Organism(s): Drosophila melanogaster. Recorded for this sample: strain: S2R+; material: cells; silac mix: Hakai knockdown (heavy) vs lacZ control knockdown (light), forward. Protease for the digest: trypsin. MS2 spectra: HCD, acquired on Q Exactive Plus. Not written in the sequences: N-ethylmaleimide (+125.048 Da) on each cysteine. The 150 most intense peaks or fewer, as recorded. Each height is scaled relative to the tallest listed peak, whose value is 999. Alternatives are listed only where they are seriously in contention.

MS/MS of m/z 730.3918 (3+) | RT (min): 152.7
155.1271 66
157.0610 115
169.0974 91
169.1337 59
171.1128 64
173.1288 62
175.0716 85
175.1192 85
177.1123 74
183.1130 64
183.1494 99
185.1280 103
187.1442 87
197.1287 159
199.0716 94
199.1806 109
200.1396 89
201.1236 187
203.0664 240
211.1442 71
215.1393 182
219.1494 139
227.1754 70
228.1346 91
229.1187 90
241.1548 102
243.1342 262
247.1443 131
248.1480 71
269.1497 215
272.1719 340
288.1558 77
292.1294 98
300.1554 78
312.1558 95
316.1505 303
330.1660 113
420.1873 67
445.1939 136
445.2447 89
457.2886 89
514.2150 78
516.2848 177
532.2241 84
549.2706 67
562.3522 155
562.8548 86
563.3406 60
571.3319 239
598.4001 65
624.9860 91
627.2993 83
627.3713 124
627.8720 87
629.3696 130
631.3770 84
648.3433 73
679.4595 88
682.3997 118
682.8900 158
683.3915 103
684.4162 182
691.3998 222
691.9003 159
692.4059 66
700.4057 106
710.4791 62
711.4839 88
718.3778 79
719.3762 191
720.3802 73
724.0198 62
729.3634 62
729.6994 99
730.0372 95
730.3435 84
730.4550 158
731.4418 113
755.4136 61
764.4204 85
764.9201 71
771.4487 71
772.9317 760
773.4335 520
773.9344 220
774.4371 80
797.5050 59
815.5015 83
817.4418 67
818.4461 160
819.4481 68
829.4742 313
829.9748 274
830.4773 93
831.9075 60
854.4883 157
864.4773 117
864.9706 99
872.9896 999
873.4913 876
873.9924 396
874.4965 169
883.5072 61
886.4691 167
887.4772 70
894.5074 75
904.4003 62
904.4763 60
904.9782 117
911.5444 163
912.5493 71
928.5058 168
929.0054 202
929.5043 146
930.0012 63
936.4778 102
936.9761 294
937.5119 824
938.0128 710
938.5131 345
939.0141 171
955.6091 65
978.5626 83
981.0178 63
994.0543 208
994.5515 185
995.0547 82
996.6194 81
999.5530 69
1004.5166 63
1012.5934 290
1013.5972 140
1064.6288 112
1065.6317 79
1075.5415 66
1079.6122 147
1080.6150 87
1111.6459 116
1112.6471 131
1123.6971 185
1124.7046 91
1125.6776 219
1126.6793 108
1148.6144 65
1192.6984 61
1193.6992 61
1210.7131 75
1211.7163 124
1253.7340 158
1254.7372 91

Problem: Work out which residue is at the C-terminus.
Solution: R, that is, arginine.

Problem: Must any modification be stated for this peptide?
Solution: No, none to report.

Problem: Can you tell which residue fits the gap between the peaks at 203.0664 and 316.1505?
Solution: The separation is 113.0841, consistent with leucine or isoleucine (L/I) at residue mass 113.0841.

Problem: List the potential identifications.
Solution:
  SDIESLYQQLTNLINGKPR 99%

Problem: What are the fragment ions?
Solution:
- 175.1192: y1
- 272.1719: y2
- 457.2886: y4
- 571.3319: y5
- 684.4162: y6
- 797.5050: y7
- 911.5444: y8
- 1012.5934: y9
- 1125.6776: y10
- 563.3406: y10^2
- 1253.7340: y11
- 627.3713: y11^2
- 691.3998: y12^2
- 772.9317: y13^2
- 829.4742: y14^2
- 872.9896: y15^2
- 937.5119: y16^2
- 994.0543: y17^2
- 203.0664: b2
- 316.1505: b3
- 445.1939: b4
- 532.2241: b5
- 682.3997: y12-H2O^2
- 682.8900: y12-NH3^2
- 764.4204: y13-NH3^2
- 864.4773: y15-NH3^2
- 928.5058: y16-H2O^2
- 514.2150: b5-H2O
- 627.2993: b6-H2O
- 175.0716: a2
- 288.1558: a3
- 173.1288: int(SL-CO)
- 183.1130: int(SL-H2O)
- 187.1442: int(LT-CO)
- 197.1287: int(LT-H2O)
- 199.1806: int(LI-CO)
- 200.1396: int(NL-CO)
- 201.1236: int(SL)
- 215.1393: int(LT)
- 227.1754: int(LI)
- 228.1346: int(NL)
- 229.1187: int(DI)
- 243.1342: int(IE)
- 292.1294: int(YQ)
- 312.1558: int(IES-H2O)
- 330.1660: int(IES)
- 420.1873: int(YQQ)
- 627.8720: y11^2+i
- 683.3915: y12-NH3^2+i
- 691.9003: y12^2+i
- 692.4059: y12^2+2i
- 764.9201: y13-NH3^2+i
- 773.4335: y13^2+i
- 773.9344: y13^2+2i
- 774.4371: y13^2+3i
- 829.9748: y14^2+i
- 830.4773: y14^2+2i
- 873.4913: y15^2+i
- 873.9924: y15^2+2i
- 874.4965: y15^2+3i
- 912.5493: y8+i
- 929.0054: y16-H2O^2+i
- 929.5043: y16-H2O^2+2i
- 930.0012: y16-H2O^2+3i
- 938.0128: y16^2+i
- 938.5131: y16^2+2i
- 939.0141: y16^2+3i
- 994.5515: y17^2+i
- 995.0547: y17^2+2i
- 1013.5972: y9+i
- 1126.6793: y10+i
- 1254.7372: y11+i

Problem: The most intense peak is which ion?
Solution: m/z 872.9896, ion y15^2, the last 15 residues (SLYQQLTNLINGKPR), charge 2+.

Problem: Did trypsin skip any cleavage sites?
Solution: Zero.

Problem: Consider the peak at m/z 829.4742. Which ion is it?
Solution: The ion y14^2 accounts for m/z 829.4742: the last 14 residues (LYQQLTNLINGKPR), charge 2+.

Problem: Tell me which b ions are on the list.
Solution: b2, b3, b4 and b5.